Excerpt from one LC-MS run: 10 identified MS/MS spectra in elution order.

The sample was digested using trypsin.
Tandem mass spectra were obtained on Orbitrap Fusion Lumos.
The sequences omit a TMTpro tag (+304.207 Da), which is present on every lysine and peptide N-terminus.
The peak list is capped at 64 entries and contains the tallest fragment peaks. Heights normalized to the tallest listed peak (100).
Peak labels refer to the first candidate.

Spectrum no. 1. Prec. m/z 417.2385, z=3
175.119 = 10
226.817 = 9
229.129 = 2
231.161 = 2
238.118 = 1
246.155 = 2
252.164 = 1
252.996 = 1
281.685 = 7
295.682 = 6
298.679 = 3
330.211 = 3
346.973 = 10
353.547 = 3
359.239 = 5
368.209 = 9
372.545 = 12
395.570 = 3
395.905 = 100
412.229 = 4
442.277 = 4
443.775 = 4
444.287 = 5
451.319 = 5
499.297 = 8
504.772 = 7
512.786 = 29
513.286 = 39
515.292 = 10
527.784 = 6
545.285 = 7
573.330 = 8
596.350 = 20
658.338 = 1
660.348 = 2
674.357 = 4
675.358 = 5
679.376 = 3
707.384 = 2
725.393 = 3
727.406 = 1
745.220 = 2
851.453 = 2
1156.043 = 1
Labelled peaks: 175.119 y1 +R, 246.155 y2 +A, 359.239 y3 +L, 660.348 y6 +PGM[Oxidation], 231.161 b1(2+) +R, 295.682 b2(2+) +E, 229.129 y2-NH3, 442.277 y4-CH4SO, 499.297 y5-CH4SO, 596.350 y6-CH4SO, 725.393 y7-CH4SO, 573.330 b2-NH3, 727.406 b4-NH3, 395.905 p-CH4SO(3+)
Call: REPGM[Oxidation]LAR (very likely)
Intensity explained: 46%
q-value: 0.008

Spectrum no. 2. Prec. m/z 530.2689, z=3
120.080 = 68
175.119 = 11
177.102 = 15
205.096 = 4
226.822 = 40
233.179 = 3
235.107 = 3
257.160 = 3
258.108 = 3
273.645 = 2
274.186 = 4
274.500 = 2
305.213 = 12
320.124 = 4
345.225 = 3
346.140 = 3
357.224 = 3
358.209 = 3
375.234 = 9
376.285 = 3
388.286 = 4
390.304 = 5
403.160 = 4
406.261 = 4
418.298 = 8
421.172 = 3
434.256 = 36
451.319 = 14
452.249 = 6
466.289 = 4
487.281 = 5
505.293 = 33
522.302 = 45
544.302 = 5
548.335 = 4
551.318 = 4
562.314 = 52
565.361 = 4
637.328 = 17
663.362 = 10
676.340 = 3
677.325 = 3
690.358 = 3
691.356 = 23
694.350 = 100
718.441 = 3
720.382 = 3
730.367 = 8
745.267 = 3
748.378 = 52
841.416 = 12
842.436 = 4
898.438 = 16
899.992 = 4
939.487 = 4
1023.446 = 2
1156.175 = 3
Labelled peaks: 175.119 y1 +R, 274.186 y2 +V, 375.234 y3 +T, 522.302 y4 +F, 637.328 y5 +D, 694.350 y6 +G, 841.416 y7 +F, 898.438 y8 +G, 434.256 b1 +E, 505.293 b2 +A, 562.314 b3 +G, 691.356 b4 +E, 748.378 b5 +G, 257.160 y2-NH3, 357.224 y3-H2O, 358.209 y3-NH3, 676.340 y6-H2O, 677.325 y6-NH3, 487.281 b2-H2O, 544.302 b3-H2O, 730.367 b5-H2O, 406.261 a1, 663.362 a4, 720.382 a5, 177.102 int GF-CO, 205.096 int GF, 258.108 int AGE, 320.124 int FGD, 421.172 int GDFT, 120.080 imm. F, 305.213 cleaved tag
Call: EAGEGFGDFTVR (near certain)
Intensity explained: 80%
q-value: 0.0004

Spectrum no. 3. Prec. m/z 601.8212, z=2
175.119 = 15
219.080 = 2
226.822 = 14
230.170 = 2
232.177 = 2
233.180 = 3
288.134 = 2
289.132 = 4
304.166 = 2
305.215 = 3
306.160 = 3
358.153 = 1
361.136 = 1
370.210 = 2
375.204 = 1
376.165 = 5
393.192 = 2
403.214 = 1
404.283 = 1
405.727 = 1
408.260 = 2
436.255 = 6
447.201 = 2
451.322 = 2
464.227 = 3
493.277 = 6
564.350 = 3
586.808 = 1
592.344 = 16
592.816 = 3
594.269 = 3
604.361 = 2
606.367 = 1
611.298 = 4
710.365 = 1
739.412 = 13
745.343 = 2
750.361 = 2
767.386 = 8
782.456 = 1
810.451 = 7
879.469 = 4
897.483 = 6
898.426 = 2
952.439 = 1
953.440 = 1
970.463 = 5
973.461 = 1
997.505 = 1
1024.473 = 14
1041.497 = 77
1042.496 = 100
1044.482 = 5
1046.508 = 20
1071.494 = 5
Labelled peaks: 175.119 y1 +R, 306.160 y2 +M, 393.192 y3 +S, 464.227 y4 +A, 611.298 y5 +F, 710.365 y6 +V, 767.386 y7 +G, 436.255 b1 +M, 493.277 b2 +G, 592.344 b3 +V, 739.412 b4 +F, 810.451 b5 +A, 897.483 b6 +S, 289.132 y2-NH3, 376.165 y3-NH3, 447.201 y4-NH3, 594.269 y5-NH3, 750.361 y7-NH3, 879.469 b6-H2O, 408.260 a1, 564.350 a3, 782.456 a5, 592.816 p-H2O(2+), 304.166 int GVF, 375.204 int GVFA, 305.215 cleaved tag
Call: MGVFASMR (near certain)
Intensity explained: 32%
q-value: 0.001

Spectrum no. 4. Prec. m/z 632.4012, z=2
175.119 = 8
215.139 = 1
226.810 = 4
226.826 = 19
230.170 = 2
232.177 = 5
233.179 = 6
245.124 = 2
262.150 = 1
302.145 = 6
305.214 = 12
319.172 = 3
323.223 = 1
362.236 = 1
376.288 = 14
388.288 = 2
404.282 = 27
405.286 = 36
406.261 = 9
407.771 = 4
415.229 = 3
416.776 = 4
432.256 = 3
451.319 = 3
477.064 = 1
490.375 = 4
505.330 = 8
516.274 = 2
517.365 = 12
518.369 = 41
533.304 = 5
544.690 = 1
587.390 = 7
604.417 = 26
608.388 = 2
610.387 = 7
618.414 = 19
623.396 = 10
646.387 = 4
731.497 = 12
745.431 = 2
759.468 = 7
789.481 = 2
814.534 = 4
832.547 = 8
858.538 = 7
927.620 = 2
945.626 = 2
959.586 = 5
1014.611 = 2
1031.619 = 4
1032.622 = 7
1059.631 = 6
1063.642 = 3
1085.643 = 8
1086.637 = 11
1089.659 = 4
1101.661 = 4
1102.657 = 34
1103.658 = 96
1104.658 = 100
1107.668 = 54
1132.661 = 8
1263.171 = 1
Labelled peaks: 175.119 y1 +R, 262.150 y2 +S, 319.172 y3 +G, 432.256 y4 +L, 533.304 y5 +T, 646.387 y6 +I, 759.468 y7 +L, 858.538 y8 +V, 406.261 b1 +T, 505.330 b2 +V, 618.414 b3 +L, 731.497 b4 +I, 832.547 b5 +T, 945.626 b6 +L, 245.124 y2-NH3, 302.145 y3-NH3, 415.229 y4-NH3, 516.274 y5-NH3, 814.534 b5-H2O, 927.620 b6-H2O, 623.396 p-H2O(2+), 305.214 cleaved tag
Call: TVLITLGSR (near certain)
Intensity explained: 19%
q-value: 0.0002

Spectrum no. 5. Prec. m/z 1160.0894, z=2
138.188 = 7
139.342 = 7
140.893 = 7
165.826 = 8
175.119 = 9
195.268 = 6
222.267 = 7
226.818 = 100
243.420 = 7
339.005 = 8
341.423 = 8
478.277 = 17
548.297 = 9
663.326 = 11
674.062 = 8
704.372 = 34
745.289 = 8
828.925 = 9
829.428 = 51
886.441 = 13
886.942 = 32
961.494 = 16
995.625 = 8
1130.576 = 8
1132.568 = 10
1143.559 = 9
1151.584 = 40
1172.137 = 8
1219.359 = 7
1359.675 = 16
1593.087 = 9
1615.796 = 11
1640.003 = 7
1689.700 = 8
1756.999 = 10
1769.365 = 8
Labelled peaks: 175.119 y1 +R, 478.277 y4 +FGV, 704.372 y6 +PE, 1132.568 y9 +WLE, 828.925 y14(2+), 886.441 y15(2+) +D, 548.297 b3 +AGD, 663.326 b4 +D, 961.494 b7 +AAR, 1615.796 b12, 1151.584 p-NH3(2+)
Call: AGDDAARPEWLEPEFGVR (very likely)
Intensity explained: 33%
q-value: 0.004

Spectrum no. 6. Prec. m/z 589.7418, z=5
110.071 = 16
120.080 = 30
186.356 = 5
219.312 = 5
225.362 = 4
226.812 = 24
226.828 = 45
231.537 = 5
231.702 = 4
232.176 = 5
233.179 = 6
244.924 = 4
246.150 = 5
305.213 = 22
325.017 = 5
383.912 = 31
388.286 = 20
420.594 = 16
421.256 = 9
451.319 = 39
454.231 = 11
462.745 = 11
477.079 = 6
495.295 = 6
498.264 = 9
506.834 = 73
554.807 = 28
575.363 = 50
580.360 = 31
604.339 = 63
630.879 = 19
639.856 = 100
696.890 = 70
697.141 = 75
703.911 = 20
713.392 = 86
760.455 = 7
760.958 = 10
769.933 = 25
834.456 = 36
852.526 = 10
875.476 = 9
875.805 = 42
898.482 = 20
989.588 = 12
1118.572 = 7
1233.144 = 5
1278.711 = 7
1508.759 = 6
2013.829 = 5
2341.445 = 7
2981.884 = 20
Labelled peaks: 451.319 y1 +K, 580.360 y2 +E, 506.834 y3(2+) +K, 575.363 y4(2+) +H, 383.912 y4(3+), 703.911 y6(2+) +EQ, 760.455 y7(2+) +L, 462.745 b5(2+), 498.264 b6(2+) +A, 554.807 b7(2+) +L, 604.339 b8(2+) +V, 1278.711 b9 +A, 639.856 b9(2+), 713.392 b10(2+) +F, 769.933 b11(2+) +L, 834.456 b12(2+) +E, 898.482 b13(2+) +Q, 630.879 y5-NH3(2+), 454.231 b5-NH3(2+), 110.071 imm. H, 120.080 imm. F, 305.213 cleaved tag, 760.958 y7(2+) M+1
Call: ANYRDALVAFLEQHKEK (near certain)
Intensity explained: 63%
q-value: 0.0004

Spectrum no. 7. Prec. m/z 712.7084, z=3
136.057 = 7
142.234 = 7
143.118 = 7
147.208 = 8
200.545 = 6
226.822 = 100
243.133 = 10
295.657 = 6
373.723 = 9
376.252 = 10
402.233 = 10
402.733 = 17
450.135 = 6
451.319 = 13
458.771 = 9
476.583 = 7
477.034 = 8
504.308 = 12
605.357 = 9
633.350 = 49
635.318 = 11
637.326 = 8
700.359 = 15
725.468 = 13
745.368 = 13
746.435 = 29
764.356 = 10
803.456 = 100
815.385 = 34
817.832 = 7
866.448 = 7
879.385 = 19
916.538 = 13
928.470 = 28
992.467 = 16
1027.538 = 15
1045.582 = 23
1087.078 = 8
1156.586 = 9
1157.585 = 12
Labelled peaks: 635.318 y5, 764.356 y6 +E, 879.385 y7 +D, 992.467 y8 +I, 376.252 b1 +A, 504.308 b2 +Q, 633.350 b3 +E, 746.435 b4 +L, 803.456 b5 +G, 916.538 b6 +I, 1045.582 b7 +E, 700.359 y6-CH4SO, 815.385 y7-CH4SO, 928.470 y8-CH4SO, 1027.538 y9-CH4SO, 1156.586 y10-CH4SO, 605.357 a3, 243.133 int EL, 1157.585 y10-CH4SO M+1
Call: AQELGIEVIDEAEM[Oxidation]LR (near certain)
Intensity explained: 61%
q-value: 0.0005

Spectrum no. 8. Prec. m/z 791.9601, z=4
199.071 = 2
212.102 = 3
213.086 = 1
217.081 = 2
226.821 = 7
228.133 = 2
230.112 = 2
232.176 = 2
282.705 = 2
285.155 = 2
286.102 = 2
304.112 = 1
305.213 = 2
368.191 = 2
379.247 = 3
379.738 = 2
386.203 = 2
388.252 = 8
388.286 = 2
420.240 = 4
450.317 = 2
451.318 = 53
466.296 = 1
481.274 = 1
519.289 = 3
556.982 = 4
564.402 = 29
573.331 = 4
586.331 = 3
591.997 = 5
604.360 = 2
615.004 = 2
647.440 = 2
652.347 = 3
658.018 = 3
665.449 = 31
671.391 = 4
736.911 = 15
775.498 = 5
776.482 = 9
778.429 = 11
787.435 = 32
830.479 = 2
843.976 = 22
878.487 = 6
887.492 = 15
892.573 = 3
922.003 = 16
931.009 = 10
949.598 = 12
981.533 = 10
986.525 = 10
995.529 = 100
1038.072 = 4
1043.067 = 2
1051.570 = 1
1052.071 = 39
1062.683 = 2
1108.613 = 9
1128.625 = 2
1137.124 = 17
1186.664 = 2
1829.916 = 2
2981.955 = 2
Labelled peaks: 451.318 y1 +K, 564.402 y2 +L, 282.705 y2(2+), 665.449 y3 +T, 892.573 y5 +VQ, 949.598 y6 +G, 1062.683 y7 +I, 420.240 b1 +D, 604.360 b3 +IA, 573.331 b8(2+), 671.391 b10(2+) +PV, 736.911 b11(2+) +M, 787.435 b12(2+) +T, 843.976 b13(2+) +L, 887.492 b14(2+) +S, 931.009 b15(2+) +S, 995.529 b16(2+) +E, 1052.071 b17(2+) +I, 1108.613 b18(2+) +I, 1137.124 b19(2+) +G, 1186.664 b20(2+) +V, 647.440 y3-H2O, 775.498 y4-H2O, 776.482 y4-NH3, 388.252 y4-H2O(2+), 466.296 y6-H2O(2+), 1128.625 b8-NH3, 778.429 b12-H2O(2+), 878.487 b14-H2O(2+), 922.003 b15-H2O(2+), 986.525 b16-H2O(2+), 1043.067 b17-H2O(2+), 199.071 int SE-H2O, 212.102 int QT-H2O, 217.081 int SE, 228.133 int VQ, 230.112 int QT, 285.155 int GVQ, 286.102 int SSE-H2O, 304.112 int SSE, 386.203 int NTGL, 305.213 cleaved tag
Call: DIANTGLRPVMTLSSEIIGVQTLK (near certain)
Intensity explained: 88%
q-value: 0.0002

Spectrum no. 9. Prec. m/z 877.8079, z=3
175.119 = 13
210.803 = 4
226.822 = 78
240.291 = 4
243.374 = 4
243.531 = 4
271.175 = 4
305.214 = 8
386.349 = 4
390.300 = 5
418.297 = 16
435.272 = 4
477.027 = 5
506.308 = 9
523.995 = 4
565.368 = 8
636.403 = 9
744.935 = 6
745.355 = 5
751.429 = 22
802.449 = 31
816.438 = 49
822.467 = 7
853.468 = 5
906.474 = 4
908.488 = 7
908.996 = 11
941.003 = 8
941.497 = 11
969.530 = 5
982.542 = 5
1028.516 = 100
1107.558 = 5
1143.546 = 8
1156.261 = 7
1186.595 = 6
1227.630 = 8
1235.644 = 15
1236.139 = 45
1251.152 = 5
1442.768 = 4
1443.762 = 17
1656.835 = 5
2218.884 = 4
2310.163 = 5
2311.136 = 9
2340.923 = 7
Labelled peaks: 175.119 y1 +R, 435.272 y3 +FI, 506.308 y4 +A, 816.438 y6 +FY, 1028.516 y8 +PD, 1143.546 y9 +D, 941.003 y13(2+), 1107.558 y16(2+) +FAD, 418.297 b1 +L, 565.368 b2 +F, 636.403 b3 +A, 751.429 b4 +D, 822.467 b5 +A, 969.530 b6 +F, 744.935 b8(2+) +SK, 802.449 b9(2+) +D, 908.488 b11(2+) +PD, 271.175 y2-NH3, 390.300 a1, 305.214 cleaved tag, 908.996 b11(2+) M+1, 941.497 y13(2+) M+1
Call: LFADAFSKDPDFYAFIR (near certain)
Intensity explained: 57%
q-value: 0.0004

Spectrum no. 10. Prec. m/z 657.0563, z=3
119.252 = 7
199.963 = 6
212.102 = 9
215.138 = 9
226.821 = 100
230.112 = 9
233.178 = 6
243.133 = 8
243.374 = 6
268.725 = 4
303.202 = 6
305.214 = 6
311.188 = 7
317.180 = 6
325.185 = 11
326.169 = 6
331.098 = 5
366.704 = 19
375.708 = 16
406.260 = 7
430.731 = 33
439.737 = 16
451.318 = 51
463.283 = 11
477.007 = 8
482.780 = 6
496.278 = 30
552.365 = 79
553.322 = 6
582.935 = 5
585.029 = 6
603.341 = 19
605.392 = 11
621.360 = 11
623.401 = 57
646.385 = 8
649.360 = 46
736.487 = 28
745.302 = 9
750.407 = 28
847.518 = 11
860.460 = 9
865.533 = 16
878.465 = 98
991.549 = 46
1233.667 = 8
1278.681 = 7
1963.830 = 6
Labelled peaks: 451.318 y1 +K, 552.365 y2 +T, 623.401 y3 +A, 736.487 y4 +L, 865.533 y5 +E, 406.260 b1 +T, 463.283 b2 +G, 649.360 b3 +W, 750.407 b4 +T, 878.465 b5 +Q, 991.549 b6 +L, 1233.667 b8 +IE, 605.392 y3-H2O, 303.202 y3-H2O(2+), 847.518 y5-H2O, 860.460 b5-H2O, 621.360 a3, 212.102 int TQ-H2O, 215.138 int IE-CO, 230.112 int TQ, 243.133 int IE, 305.214 cleaved tag
Call: TGWTQLIELATK (near certain)
Intensity explained: 61%
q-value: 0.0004